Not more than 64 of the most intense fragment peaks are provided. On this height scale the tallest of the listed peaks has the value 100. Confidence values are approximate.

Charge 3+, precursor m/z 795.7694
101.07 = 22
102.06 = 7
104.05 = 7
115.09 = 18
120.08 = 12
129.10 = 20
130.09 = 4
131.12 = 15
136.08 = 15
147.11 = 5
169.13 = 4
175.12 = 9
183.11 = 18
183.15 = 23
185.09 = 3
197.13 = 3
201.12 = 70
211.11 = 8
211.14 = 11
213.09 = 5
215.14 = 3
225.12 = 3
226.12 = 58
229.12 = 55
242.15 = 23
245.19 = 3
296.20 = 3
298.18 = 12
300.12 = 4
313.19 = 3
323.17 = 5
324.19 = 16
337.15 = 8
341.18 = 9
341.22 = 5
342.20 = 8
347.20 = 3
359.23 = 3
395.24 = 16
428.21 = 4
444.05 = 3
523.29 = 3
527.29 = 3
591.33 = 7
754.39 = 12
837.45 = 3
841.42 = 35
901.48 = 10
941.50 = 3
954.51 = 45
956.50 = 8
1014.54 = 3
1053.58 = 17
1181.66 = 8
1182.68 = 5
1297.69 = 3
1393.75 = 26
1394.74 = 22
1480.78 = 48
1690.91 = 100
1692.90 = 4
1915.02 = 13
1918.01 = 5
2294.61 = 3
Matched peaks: {"175.12": "y1 +R", "347.20": "y3 +TA", "591.33": "y5 +ML", "754.39": "y6 +Y", "841.42": "y7 +S", "954.51": "y8 +I", "1053.58": "y9 +V", "1181.66": "y10 +K", "1393.75": "y12 +PD", "1480.78": "y13 +S", "1690.91": "y15 +PI", "229.12": "b2 +EV", "342.20": "b3 +L", "837.45": "y15-NH3^2+", "901.48": "y16-NH3^2+", "211.11": "b2-H2O", "324.19": "b3-H2O", "102.06": "a1", "201.12": "a2", "183.15": "internal PI-CO", "185.09": "internal SP", "197.13": "internal LT-H2O", "211.14": "internal PI", "213.09": "internal PD", "215.14": "internal LT", "226.12": "internal QP", "242.15": "internal LQ", "298.18": "internal PIS", "300.12": "internal SPD", "323.17": "internal PQP", "341.18": "internal PDK", "341.22": "internal VLQ", "428.21": "internal SPDK", "523.29": "internal PQPIS", "101.07": "immonium Q", "104.05": "immonium M", "136.08": "immonium Y"}
Match: EVLQPQPISPDKVISYMLTAR
Est. probability: 0.99
Modifications: none | Precursor mass error: +3.8 ppm | Share of listed intensity explained: 77% | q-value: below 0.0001 | Source protein: DUF4878 domain-containing protein (HMPREF9195_01816, A0AA87TED2) | Residues: 191-211 | Order not shown by the fragments: E1-V2, Q4-Q6, P7-I8, P10-D11, M17-L18, T19-A20

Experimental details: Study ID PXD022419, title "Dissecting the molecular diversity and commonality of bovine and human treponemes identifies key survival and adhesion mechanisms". enzyme=trypsin. Data were collected on Q Exactive.